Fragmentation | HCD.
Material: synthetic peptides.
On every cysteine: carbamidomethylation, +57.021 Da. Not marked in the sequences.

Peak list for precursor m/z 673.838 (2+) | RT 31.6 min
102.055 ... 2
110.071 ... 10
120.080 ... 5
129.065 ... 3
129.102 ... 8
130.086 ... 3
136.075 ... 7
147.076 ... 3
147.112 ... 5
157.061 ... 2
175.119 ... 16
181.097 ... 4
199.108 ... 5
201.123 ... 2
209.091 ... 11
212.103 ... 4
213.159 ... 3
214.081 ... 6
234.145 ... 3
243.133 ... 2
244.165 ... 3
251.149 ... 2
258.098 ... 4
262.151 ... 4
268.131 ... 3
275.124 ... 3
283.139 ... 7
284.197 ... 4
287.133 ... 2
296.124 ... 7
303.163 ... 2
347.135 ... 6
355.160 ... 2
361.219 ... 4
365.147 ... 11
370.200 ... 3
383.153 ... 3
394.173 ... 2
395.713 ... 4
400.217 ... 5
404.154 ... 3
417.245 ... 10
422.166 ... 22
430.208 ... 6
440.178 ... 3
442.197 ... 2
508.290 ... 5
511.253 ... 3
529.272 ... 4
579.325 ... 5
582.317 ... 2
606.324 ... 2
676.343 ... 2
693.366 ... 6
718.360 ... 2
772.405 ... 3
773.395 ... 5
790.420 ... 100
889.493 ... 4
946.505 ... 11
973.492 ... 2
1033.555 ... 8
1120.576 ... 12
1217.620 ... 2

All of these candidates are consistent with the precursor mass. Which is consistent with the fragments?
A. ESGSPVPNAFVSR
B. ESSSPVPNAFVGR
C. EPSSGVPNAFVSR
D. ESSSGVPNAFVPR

Option C.

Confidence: 99%
Annotated peaks: 175.119 (y1), 262.151 (y2), 361.219 (y3), 508.290 (y4), 579.325 (y5), 693.366 (y6), 790.420 (y7), 395.713 (y7²⁺), 889.493 (y8), 946.505 (y9), 1120.576 (y11), 1217.620 (y12), 676.343 (y6-NH3), 772.405 (y7-H2O), 773.395 (y7-NH3), 209.091 (b2-H2O), 296.124 (b3-H2O), 383.153 (b4-H2O), 440.178 (b5-H2O), 102.055 (a1), 199.108 (a2), 212.103 (internal-PN), 283.139 (internal-PNA), 430.208 (internal-PNAF), 120.080 (immonium F)